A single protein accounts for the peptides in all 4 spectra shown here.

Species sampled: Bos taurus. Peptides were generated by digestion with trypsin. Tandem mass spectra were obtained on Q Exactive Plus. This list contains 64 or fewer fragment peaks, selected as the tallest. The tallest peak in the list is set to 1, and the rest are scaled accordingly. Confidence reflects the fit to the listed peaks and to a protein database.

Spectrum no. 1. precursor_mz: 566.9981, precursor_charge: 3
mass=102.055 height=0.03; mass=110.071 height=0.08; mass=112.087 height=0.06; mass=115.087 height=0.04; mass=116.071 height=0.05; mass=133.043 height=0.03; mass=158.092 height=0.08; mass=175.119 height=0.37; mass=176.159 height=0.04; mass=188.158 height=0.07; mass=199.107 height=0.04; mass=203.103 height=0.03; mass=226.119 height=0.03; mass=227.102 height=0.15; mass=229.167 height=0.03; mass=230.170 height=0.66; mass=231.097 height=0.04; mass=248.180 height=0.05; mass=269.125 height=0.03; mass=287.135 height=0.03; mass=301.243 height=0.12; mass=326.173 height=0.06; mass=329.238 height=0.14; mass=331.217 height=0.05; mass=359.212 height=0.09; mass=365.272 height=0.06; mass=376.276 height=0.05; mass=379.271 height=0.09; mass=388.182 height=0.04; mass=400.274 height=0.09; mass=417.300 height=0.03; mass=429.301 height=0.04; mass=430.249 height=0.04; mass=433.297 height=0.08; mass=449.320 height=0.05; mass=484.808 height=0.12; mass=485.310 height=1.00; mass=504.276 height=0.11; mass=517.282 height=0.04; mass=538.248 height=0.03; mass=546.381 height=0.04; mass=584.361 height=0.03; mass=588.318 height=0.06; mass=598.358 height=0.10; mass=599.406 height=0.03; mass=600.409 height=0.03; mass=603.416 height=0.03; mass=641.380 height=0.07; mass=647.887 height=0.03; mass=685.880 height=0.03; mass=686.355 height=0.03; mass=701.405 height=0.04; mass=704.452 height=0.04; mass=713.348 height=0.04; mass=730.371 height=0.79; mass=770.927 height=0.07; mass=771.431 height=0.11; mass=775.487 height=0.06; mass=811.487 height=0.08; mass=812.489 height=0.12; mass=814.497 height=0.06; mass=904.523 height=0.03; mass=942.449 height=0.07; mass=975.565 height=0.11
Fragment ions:
175.12: y1 +R
504.28: y4 +VTE
730.37: y6 +PE
942.45: y8 +PD
685.88: y10^2 +AK[TMT6plex]
329.24: b1 +[TMT6plex]-V
400.27: b2 +A
379.27: b3^2 +K[TMT6plex]
485.31: b5^2 +PD
598.36: b7^2 +PE
647.89: b8^2 +V
158.09: y1-17
287.14: y2-17
388.18: y3-17
713.35: y6-17
301.24: a1
199.11: internal PE-28
203.10: internal TE-28
227.10: internal PE
231.10: internal TE
326.17: internal PEV
429.30: internal AK[TMT6plex]
538.25: internal PDPEV
641.38: internal AK[TMT6plex]PD
102.06: imm(E)
112.09: imm(R-17)
230.17: tag ion
Best candidate: [TMT6plex]-VAK[TMT6plex]PDPEVTER [0.99]

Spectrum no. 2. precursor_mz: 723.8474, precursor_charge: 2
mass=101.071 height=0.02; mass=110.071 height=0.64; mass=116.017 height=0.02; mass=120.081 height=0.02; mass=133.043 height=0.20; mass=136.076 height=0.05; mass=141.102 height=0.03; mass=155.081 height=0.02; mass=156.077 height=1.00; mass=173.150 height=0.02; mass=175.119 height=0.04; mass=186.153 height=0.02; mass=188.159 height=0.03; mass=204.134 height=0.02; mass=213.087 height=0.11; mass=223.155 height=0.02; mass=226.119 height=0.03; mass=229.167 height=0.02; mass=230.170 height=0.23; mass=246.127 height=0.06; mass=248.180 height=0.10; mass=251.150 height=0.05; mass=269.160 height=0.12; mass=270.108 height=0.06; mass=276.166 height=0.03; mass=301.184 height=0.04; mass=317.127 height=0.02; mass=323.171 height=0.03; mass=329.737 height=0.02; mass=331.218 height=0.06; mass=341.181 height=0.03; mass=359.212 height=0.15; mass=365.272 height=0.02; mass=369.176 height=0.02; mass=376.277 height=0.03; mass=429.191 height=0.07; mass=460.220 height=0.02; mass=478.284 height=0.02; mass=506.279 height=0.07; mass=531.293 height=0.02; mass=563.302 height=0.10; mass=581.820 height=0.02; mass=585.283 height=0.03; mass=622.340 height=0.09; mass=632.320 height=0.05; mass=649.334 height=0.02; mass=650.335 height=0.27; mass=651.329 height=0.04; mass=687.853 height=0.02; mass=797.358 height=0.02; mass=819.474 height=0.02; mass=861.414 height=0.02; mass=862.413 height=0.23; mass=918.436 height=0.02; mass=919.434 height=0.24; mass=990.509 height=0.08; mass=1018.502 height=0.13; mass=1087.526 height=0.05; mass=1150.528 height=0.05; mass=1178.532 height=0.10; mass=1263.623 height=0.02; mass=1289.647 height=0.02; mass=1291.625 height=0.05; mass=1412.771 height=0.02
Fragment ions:
156.08: y1 +H
269.16: y2 +L
429.19: y3 +C[Carbamidomethyl]
585.28: y5 +GV
797.36: y7 +PD
359.21: b1 +[TMT6plex]-E
506.28: b2 +F
563.30: b3 +G
650.34: b4 +S
862.41: b6 +PD
919.43: b7 +G
1018.50: b8 +V
1178.53: b9 +C[Carbamidomethyl]
1291.63: b10 +L
251.15: y2-18
632.32: b4-18
331.22: a1
478.28: a2
622.34: a4
990.51: a8
1263.62: a10
213.09: internal PD
270.11: internal PDG
317.13: internal GVC[Carbamidomethyl]
369.18: internal PDGV
110.07: imm(H)
120.08: imm(F)
133.04: imm(C(cam))
230.17: tag ion
Best candidate: [TMT6plex]-EFGSPDGVC[Carbamidomethyl]LH [0.99]

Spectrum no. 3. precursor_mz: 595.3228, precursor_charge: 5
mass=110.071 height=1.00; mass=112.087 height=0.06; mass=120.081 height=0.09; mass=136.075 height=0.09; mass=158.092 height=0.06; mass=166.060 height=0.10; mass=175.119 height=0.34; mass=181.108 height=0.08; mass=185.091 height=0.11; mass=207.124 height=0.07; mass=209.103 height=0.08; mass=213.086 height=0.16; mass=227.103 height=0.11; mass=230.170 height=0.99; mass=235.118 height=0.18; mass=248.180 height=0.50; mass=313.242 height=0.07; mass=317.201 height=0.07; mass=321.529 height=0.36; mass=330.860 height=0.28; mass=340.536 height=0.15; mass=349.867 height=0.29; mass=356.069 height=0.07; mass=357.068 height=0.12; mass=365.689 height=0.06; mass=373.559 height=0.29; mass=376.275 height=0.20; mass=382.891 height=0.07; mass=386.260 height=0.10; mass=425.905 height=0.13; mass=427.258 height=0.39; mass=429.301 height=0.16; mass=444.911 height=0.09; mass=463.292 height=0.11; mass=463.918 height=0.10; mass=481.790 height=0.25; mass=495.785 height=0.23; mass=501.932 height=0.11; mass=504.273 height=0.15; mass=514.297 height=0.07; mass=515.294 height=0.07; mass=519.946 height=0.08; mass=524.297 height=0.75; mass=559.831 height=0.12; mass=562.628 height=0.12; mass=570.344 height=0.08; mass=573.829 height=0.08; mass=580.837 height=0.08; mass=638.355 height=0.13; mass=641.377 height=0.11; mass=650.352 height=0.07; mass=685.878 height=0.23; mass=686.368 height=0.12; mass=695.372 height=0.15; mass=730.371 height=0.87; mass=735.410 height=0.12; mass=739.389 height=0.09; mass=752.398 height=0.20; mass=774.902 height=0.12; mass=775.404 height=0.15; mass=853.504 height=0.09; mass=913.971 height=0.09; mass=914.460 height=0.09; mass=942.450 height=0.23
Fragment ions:
175.12: y1 +R
504.27: y4 +VTE
730.37: y6 +PE
365.69: y6^2
942.45: y8 +PD
650.35: y9^2 +K[TMT6plex]
685.88: y10^2 +A
735.41: y11^2 +V
913.97: y15^2
853.50: b6
427.26: b6^2
495.79: b7^2 +H
330.86: b7^3
524.30: b8^2 +G
349.87: b8^3
573.83: b9^2 +V
382.89: b9^3
638.36: b10^2 +E
425.91: b10^3
444.91: b11^3 +G
695.37: b12^2 +G
463.92: b12^3
752.40: b13^2 +N
501.93: b13^3
158.09: y1-17
515.29: b8-18^2
686.37: b12-18^2
185.09: internal PD-28
213.09: internal PD
227.10: internal PE
429.30: internal AK[TMT6plex]
570.34: internal K[TMT6plex]PD
641.38: internal AK[TMT6plex]PD
110.07: imm(H)
112.09: imm(R-17)
230.17: tag ion
Best candidate: [TMT6plex]-RAPELGHGVEGGNVAK[TMT6plex]PDPEVTER [0.99]

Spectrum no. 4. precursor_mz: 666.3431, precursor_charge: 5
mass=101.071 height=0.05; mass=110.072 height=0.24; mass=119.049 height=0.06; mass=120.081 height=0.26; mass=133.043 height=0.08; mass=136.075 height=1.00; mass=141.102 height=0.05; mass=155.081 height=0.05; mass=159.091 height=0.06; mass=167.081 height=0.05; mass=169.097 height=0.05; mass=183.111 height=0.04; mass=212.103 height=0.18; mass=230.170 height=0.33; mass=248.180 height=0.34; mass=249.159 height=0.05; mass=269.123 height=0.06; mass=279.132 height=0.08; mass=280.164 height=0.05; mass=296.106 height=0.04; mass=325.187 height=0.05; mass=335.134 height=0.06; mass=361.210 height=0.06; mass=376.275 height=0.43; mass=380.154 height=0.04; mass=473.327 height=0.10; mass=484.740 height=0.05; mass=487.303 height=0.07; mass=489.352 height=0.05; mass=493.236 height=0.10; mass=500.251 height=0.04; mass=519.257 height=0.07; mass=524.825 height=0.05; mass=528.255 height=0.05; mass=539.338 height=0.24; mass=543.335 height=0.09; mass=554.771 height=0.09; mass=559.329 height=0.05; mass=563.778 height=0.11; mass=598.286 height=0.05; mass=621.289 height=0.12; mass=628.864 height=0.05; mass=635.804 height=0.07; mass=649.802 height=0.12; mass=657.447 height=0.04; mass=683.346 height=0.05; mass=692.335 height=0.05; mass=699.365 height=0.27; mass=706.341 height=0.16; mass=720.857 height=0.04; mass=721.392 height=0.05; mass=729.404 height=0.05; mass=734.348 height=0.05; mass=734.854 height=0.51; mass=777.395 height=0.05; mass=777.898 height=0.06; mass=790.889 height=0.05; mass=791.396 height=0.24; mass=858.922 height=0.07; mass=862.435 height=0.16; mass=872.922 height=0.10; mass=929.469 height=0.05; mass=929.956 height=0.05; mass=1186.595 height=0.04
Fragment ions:
376.28: y1 +K[TMT6plex]
539.34: y2 +Y
699.37: y3 +C[Carbamidomethyl]
862.44: y4 +Y
1186.60: y7 +PNL
487.30: b3 +[TMT6plex]-SLG
361.21: b5^2 +PH
484.74: b7^2 +SC[Carbamidomethyl]
528.26: b8^2 +S
563.78: b9^2 +A
621.29: b10^2 +N[Deamidated]
649.80: b11^2 +G
706.34: b12^2 +L
734.85: b13^2 +G
791.40: b14^2 +L
872.92: b15^2 +Y
929.47: b16^2 +L
519.26: b8-18^2
554.77: b9-18^2
155.08: internal GP
212.10: internal PN
269.12: internal GPN
325.19: internal PNL
101.07: imm(Q)
110.07: imm(H)
133.04: imm(C(cam))
136.08: imm(Y)
230.17: tag ion
Best candidate: [TMT6plex]-SLGPHSC[Carbamidomethyl]SAN[Deamidated]GLGLYLVQGPNLYC[Carbamidomethyl]YK[TMT6plex] [0.98]

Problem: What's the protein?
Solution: Hemopexin (HPX, Q3SZV7).

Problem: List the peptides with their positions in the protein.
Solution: RAPELGHGVEGGNVAKPDPEVTER (28-51), VAKPDPEVTER (41-51), EFGSPDGVCLH (341-351), SLGPHSCSANGLGLYLVQGPNLYCYK (405-430).

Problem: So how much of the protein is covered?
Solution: 13% coverage, from 61 of 459 residues.